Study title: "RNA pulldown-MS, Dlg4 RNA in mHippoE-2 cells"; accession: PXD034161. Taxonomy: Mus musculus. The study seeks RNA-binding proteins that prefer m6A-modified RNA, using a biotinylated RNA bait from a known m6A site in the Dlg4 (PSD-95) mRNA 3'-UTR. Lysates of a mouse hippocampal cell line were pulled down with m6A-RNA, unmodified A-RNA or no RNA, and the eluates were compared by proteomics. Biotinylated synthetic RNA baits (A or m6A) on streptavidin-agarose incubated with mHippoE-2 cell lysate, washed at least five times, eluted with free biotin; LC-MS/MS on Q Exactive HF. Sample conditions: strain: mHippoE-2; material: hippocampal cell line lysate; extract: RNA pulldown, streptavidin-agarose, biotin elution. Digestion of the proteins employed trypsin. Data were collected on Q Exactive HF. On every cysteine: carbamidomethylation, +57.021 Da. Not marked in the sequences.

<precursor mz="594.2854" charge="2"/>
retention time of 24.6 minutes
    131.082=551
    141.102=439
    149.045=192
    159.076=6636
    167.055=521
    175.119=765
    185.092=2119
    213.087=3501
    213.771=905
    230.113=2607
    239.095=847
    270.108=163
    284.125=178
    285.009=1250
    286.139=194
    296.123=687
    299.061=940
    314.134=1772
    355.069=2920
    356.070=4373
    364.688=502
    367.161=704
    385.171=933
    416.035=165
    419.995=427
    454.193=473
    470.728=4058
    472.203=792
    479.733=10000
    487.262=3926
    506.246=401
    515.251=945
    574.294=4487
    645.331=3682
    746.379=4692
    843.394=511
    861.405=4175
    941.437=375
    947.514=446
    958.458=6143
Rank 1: TGAPDTASPSQR
Reliability: secure
Molecular formula: C47H78N16O20 | Precursor mass error: -1.3 ppm | Share of listed intensity explained: 81% | Bonds covered: 8 of 11 | Protein match: U6 snRNA (guanine-N(2))-methyltransferase THUMPD2 (Thumpd2, Q9CZB3) | Protein positions: 446-457 | Protein's organism: Mus musculus | Order not shown by the fragments: T1-G2, P9-Q11
Peaks accounted for: 131.082 [a(2)], 159.076 [b(2)], 175.119 [y(1)], 185.092 [internal SP], 213.087 [internal PD], 230.113 [b(3)], 284.125 [internal APD], 296.123 [internal PDT-H2O], 314.134 [internal PDT], 364.688 [y(7)-H2O^2], 385.171 [internal APDT], 470.728 [y(9)-H2O^2], 472.203 [internal PDTAS], 479.733 [y(9)^2], 487.262 [y(4)], 506.246 [y(10)-H2O^2], 515.251 [y(10)^2], 574.294 [y(5)], 645.331 [y(6)], 746.379 [y(7)], 843.394 [y(8)-H2O], 861.405 [y(8)], 941.437 [y(9)-NH3], 958.458 [y(9)]